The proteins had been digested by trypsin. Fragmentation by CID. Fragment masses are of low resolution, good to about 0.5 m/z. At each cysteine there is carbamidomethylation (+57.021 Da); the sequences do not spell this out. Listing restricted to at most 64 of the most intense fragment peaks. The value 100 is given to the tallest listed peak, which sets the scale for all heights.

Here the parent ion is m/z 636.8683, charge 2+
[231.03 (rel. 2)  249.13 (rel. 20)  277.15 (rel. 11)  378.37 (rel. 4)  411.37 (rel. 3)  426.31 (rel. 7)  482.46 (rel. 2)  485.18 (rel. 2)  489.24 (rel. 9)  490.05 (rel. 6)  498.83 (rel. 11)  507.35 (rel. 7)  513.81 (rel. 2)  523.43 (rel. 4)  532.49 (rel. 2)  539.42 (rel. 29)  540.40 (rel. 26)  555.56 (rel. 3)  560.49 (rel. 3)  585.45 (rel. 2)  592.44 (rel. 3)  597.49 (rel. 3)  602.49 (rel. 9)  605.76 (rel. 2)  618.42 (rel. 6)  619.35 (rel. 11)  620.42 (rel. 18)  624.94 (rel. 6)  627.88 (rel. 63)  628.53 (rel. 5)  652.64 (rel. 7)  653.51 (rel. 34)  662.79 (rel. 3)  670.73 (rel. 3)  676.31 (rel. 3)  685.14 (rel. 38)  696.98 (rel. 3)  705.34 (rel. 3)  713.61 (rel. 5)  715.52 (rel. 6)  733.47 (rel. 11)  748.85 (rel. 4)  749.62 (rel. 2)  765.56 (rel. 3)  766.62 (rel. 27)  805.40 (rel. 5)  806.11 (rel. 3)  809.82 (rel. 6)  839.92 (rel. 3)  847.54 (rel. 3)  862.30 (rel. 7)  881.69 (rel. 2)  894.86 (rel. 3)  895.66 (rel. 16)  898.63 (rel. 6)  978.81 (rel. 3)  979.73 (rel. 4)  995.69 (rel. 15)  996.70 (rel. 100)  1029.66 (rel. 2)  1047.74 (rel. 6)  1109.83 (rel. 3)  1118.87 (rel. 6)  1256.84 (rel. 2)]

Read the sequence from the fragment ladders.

Neutral precursor mass: 1271.722 Da, from m/z 636.8683 at charge 2+.

Series: y; read from: C-terminus; start: water plus a proton (19.018):
y ion 426.31: +407.29 = an open gap
y ion 540.40: +114.09 = N
y ion 653.51: +113.11 = L/I
y ion 766.62: +113.11 = L/I
y ion 895.66: +129.04 = E
y ion 996.70: +101.04 = T
y ion 1109.83: +113.13 = L/I
Step from the last y ion to MH+: 162.90 = Y

b series | from N-terminus | start H+ (1.007):
b2 277.15: +276.14 = a mass that would fit E + F, or E + M(+15.99), or L/I + Y
b3 378.37: +101.22 = T
b4 507.35: +128.98 = E
b5 620.42: +113.07 = L/I
b6 733.47: +113.05 = L/I
b7 847.54: +114.07 = N
b9 1047.74: +200.20 = a mass that would fit A + E, or L/I + S, or T + V
MH+ minus water minus the last b ion: 206.98 = an open gap

So far the sequence reads YLTELLN<gap 200.20><gap 206.98>, with masses in place of the unread parts. Each L may be isoleucine.

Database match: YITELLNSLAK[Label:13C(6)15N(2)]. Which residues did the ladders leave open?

Gap 200.20 -> SL (200.116)
Gap 206.98 -> AK[Label:13C(6)15N(2)] (207.146)
Peptide mass: 1271.722 Da (calculated).

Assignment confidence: 0.99
Marked peaks:
* 996.70 = y9
* 627.88 = p-H2O++
* 653.51 = y6
* 766.62 = y7
* 540.40 = y5
* 249.13 = a2
* 620.42 = b5
* 895.66 = y8
* 733.47 = b6
* 498.83 = y9++
* 277.15 = b2
* 489.24 = b4-H2O
* 602.49 = b5-H2O
* 426.31 = y4
* 507.35 = b4
* 715.52 = b6-H2O
* 1047.74 = b9
* 378.37 = b3
* 979.73 = y9-NH3
* 523.43 = y5-NH3
* 847.54 = b7
* 592.44 = a5
* 1109.83 = y10
* 555.56 = y10++
* 1029.66 = b9-H2O